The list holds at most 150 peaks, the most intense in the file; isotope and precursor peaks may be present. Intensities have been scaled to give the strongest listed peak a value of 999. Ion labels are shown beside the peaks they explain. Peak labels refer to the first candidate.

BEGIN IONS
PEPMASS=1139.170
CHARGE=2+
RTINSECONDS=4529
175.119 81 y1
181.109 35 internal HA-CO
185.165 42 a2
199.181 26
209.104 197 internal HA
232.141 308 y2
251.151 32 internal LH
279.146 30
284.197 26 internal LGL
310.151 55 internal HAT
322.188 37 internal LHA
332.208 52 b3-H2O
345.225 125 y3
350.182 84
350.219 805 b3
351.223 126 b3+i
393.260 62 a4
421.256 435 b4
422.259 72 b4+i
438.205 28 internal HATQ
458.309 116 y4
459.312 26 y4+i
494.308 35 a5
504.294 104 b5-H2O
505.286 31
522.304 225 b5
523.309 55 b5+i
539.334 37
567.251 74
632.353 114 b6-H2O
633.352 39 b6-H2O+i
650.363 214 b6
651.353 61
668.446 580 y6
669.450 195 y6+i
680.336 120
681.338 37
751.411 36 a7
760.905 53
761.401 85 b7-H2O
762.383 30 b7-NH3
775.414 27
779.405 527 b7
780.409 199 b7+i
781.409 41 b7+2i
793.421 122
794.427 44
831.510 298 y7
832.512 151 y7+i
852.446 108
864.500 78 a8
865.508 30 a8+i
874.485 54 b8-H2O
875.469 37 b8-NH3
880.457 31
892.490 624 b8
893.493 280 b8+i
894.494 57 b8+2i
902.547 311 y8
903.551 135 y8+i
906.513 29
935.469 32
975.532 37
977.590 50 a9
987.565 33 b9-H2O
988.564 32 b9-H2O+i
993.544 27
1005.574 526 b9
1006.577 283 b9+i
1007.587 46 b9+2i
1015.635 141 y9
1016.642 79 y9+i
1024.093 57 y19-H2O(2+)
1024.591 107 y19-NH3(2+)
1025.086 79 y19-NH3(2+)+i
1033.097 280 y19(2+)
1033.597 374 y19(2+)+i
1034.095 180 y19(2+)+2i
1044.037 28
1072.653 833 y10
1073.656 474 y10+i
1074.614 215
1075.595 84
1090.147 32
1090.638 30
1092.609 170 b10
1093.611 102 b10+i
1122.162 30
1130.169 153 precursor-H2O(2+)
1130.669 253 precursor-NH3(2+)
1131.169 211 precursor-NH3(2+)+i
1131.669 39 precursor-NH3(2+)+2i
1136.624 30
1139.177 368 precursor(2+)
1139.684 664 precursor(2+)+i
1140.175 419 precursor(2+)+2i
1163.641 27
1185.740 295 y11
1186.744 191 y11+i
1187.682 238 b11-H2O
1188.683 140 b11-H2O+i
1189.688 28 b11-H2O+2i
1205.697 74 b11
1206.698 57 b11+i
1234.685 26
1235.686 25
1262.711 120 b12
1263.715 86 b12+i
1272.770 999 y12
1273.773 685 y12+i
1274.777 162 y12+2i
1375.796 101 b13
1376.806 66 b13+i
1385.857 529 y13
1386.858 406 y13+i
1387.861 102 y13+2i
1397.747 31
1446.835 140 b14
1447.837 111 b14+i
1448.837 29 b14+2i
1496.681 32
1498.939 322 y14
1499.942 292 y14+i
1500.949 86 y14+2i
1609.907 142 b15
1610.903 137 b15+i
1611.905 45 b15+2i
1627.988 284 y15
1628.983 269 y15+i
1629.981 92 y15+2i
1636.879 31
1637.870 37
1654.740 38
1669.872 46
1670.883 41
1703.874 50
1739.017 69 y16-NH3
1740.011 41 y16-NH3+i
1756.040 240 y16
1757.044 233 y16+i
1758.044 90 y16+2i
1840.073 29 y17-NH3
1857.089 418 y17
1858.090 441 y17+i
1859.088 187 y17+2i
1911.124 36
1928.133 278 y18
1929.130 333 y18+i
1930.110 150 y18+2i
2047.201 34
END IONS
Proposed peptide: VLHATQELISLGLAYPILIGR
Estimated confidence: 99%
PTMs: none
Elemental formula: C106H177N27O28
Monoisotopic mass: 2276.3256 Da
Intensity explained: 92%
Backbone bonds with an ion: 18 of 20
Order not fixed by the main ion series: V1-L2, P16-I17

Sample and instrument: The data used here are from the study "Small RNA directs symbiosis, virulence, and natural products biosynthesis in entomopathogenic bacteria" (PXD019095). The sample is from Photorhabdus laumondii. The proteins were cleaved with trypsin. Acquired on Q Exactive.